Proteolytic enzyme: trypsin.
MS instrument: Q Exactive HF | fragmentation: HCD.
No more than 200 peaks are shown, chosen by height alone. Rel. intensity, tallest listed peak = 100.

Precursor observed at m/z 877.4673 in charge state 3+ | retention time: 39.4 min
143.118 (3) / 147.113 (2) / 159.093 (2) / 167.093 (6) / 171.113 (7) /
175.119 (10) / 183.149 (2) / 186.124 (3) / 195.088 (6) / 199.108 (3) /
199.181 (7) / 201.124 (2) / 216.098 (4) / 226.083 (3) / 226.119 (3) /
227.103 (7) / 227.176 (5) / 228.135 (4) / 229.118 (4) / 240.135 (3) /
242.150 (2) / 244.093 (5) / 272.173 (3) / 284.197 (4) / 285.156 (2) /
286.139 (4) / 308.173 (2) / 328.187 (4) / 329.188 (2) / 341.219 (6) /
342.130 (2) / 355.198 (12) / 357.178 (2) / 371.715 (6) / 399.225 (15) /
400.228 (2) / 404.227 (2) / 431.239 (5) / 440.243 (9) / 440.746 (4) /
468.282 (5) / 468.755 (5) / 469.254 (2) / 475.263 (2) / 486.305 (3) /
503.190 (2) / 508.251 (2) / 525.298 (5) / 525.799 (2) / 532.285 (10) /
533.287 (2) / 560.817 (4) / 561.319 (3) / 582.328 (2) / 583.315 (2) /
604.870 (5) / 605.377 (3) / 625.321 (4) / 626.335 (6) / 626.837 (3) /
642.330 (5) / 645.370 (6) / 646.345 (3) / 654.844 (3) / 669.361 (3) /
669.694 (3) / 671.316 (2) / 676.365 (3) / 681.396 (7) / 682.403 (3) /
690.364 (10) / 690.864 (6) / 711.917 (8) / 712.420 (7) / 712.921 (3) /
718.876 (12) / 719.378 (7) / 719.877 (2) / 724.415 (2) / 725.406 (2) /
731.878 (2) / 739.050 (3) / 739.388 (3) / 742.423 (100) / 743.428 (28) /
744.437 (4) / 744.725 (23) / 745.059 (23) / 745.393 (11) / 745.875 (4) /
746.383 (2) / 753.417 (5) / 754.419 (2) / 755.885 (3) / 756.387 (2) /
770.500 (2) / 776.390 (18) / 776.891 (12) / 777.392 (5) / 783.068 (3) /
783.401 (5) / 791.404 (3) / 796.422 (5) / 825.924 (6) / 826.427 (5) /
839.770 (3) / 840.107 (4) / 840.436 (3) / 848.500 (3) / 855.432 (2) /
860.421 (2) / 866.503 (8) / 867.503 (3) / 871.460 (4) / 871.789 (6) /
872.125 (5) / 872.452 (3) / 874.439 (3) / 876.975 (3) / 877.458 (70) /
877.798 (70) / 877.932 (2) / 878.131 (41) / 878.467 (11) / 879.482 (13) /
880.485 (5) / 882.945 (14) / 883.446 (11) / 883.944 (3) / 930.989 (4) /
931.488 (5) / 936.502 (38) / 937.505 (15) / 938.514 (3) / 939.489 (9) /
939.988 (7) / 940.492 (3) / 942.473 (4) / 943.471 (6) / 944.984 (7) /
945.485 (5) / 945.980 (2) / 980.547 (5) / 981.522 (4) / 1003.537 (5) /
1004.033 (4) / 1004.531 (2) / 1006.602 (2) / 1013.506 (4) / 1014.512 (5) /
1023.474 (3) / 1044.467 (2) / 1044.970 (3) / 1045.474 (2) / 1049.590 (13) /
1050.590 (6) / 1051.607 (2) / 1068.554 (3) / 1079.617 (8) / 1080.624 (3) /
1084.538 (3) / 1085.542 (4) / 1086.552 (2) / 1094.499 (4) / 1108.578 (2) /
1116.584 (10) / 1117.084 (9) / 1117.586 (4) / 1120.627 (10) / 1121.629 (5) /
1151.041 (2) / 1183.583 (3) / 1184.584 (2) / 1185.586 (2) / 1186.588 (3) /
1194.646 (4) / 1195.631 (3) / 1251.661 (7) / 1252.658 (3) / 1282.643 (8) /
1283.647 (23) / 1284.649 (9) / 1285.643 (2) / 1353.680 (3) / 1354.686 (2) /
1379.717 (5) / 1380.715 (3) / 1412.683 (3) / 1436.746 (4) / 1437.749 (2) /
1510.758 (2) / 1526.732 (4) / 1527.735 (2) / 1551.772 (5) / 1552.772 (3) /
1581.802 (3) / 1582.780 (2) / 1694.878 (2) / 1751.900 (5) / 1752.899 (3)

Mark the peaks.
175.12 [y1] | 404.23 [y4] | 475.26 [y5] | 532.29 [y6] | 645.37 [y7] | 742.42 [y8] | 371.72 [y8^2] | 879.48 [y9] | 440.24 [y9^2] | 936.50 [y10] | 468.76 [y10^2] | 1049.59 [y11] | 525.30 [y11^2] | 1120.63 [y12] | 560.82 [y12^2] | 1436.75 [y16] | 718.88 [y16^2] | 1551.77 [y17] | 776.39 [y17^2] | 825.92 [y18^2] | 882.95 [y19^2] | 939.49 [y20^2] | 1003.54 [y21^2] | 1116.58 [y23^2] | 783.07 [y24^3] | 839.77 [y26^3] | 171.11 [b2] | 284.20 [b3] | 399.23 [b4] | 625.32 [b6] | 753.42 [b7] | 866.50 [b8] | 980.55 [b9] | 1079.62 [b10] | 1194.65 [b11] | 1251.66 [b12] | 626.34 [b12^2] | 654.84 [b13^2] | 1379.72 [b14] | 690.36 [b14^2] | 1510.76 [b15] | 755.89 [b15^2] | 1581.80 [b16] | 791.40 [b16^2] | 1694.88 [b17] | 1751.90 [b18] | 944.98 [b19^2] | 724.42 [y8-H2O] | 431.24 [y9-H2O^2] | 874.44 [y19-NH3^2] | 143.12 [a2] | 871.46 [parent-H2O^3] | 167.09 [internal GH-CO] | 195.09 [internal GH] | 199.11 [internal PE-CO] | 201.12 [internal LD-CO] | 227.10 [internal PE] | 228.14 [internal IN] | 229.12 [internal LD] | 242.15 [internal AIG] | 286.14 [internal GLD] | 308.17 [internal IGH] | 342.13 [internal DPE] | 355.20 [internal PEK] | 468.28 [internal PEKI] | 582.33 [internal PEKIN] | 681.40 [internal PEKINV] | 400.23 [b4 iso1] | 440.75 [y9^2 iso1] | 469.25 [y10^2 iso1] | 525.80 [y11^2 iso1] | 533.29 [y6 iso1] | 561.32 [y12^2 iso1] | 626.84 [b12^2 iso1] | 682.40 [internal PEKINV iso1] | 690.86 [b14^2 iso1] | 719.38 [y16^2 iso1] | 719.88 [y16^2 iso2] | 743.43 [y8 iso1] | 744.44 [y8 iso2] | 754.42 [b7 iso1] | 756.39 [b15^2 iso1] | 776.89 [y17^2 iso1] | 777.39 [y17^2 iso2] | 783.40 [y24^3 iso1] | 826.43 [y18^2 iso1] | 840.11 [y26^3 iso1] | 840.44 [y26^3 iso2] | 867.50 [b8 iso1] | 871.79 [parent-H2O^3 iso1] | 872.13 [parent-H2O^3 iso2] | 872.45 [parent-H2O^3 iso3] | 880.49 [y9 iso1] | 883.45 [y19^2 iso1] | 883.94 [y19^2 iso2] | 937.51 [y10 iso1] | 938.51 [y10 iso2] | 939.99 [y20^2 iso1] | 940.49 [y20^2 iso2] | 945.49 [b19^2 iso1] | 945.98 [b19^2 iso2] | 1004.03 [y21^2 iso1] | 1004.53 [y21^2 iso2] | 1050.59 [y11 iso1] | 1080.62 [b10 iso1] | 1117.08 [y23^2 iso1] | 1117.59 [y23^2 iso2] | 1121.63 [y12 iso1] | 1252.66 [b12 iso1] | 1380.72 [b14 iso1] | 1437.75 [y16 iso1] | 1552.77 [y17 iso1] | 1752.90 [b18 iso1]

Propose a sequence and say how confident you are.
LGLDPEKINVN[Deamidated]GGAMAIGHPLGATGAR
Probability correct: 0.99